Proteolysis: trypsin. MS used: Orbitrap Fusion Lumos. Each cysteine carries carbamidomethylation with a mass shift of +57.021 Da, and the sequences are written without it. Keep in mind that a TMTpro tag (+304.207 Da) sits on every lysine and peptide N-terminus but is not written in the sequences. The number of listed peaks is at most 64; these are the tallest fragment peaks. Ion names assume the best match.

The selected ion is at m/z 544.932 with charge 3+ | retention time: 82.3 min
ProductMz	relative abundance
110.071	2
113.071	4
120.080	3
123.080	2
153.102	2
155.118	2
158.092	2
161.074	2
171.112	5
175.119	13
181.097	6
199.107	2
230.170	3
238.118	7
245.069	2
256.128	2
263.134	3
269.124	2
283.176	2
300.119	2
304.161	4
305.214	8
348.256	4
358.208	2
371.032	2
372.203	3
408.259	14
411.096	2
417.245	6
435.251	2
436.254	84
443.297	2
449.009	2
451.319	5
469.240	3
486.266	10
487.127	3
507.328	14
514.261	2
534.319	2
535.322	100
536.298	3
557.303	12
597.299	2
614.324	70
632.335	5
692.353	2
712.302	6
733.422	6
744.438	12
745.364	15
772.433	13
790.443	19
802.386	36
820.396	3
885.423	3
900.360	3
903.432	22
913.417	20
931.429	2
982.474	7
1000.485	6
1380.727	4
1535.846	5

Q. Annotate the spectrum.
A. {"175.12": "y1 +R", "304.16": "y2 +E", "417.25": "y3 +L", "712.30": "y6 +GAS[Phospho]", "900.36": "y8 +GM", "436.25": "b1 +M", "535.32": "b2 +V", "733.42": "b4 +PT", "790.44": "b5 +G", "158.09": "y1-NH3", "486.27": "y4-H3PO4", "557.30": "y5-H3PO4", "614.32": "y6-H3PO4", "745.36": "y7-H3PO4", "802.39": "y8-H3PO4", "903.43": "y9-H3PO4", "1000.49": "y10-H3PO4", "772.43": "b5-H2O", "408.26": "a1", "507.33": "a2", "171.11": "int(PT-CO)", "181.10": "int(PT-H2O)", "199.11": "int(PT)", "238.12": "int(PTG-H2O)", "256.13": "int(PTG)", "305.21": "cleaved tag"}

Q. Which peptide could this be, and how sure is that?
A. MVPTGMGAS[Phospho]LER, probability 99%

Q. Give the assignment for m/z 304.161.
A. m/z 304.161, ion y2, the last 2 residues (ER), charge 1+.

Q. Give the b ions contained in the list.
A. b1, b2, b4 and b5.

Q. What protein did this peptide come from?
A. Heterogeneous nuclear ribonucleoprotein M (Hnrnpm, Q9D0E1), residues 531 to 542.